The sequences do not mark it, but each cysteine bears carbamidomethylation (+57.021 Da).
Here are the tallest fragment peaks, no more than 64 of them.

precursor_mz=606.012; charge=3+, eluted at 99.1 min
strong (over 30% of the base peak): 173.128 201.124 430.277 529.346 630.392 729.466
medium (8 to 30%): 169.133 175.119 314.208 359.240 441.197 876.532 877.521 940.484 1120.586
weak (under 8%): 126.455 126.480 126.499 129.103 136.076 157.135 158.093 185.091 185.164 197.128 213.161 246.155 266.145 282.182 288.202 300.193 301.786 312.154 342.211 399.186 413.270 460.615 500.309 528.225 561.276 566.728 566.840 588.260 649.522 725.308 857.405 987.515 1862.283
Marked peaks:
m/z 175.119: y1
m/z 246.155: y2
m/z 359.240: y3
m/z 430.277: y4
m/z 529.346: y5
m/z 630.392: y6
m/z 729.466: y7
m/z 876.532: y8
m/z 1120.586: y10
m/z 201.124: b2
m/z 314.208: b3
m/z 413.270: b4
m/z 500.309: b5
m/z 940.484: b9
m/z 158.093: y1-NH3
m/z 342.211: y3-NH3
m/z 173.128: a2
m/z 169.133: PV-CO internal
m/z 185.091: SP internal
m/z 185.164: VL-CO internal
m/z 197.128: PV internal
m/z 213.161: VL internal
m/z 282.182: LVS-H2O internal
m/z 300.193: LVS internal
m/z 312.154: PVD internal
m/z 399.186: SPVD internal
m/z 441.197: PVDE internal
Potential peptides:
1. TVLVSPVDEFVTVALAR | confident
Modified residues: none
Formula: C83H138N20O25
Explained intensity: 87%
Cleavages seen: 13 of 16
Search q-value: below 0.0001
Species: Sordaria macrospora
Residues the ladder does not order: T1-V2, P6-V7, D8-E9

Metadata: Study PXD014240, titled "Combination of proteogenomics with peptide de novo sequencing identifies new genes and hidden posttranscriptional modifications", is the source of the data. Organism: Sordaria macrospora. Sample details: strain: R19027 (wild type); genotype: wild type; genome: PRJNA391581; material: mycelium; time: 7 days; medium: BMM liquid medium; method: trypsin digestion, pH 8. Proteins were proteolysed with trypsin.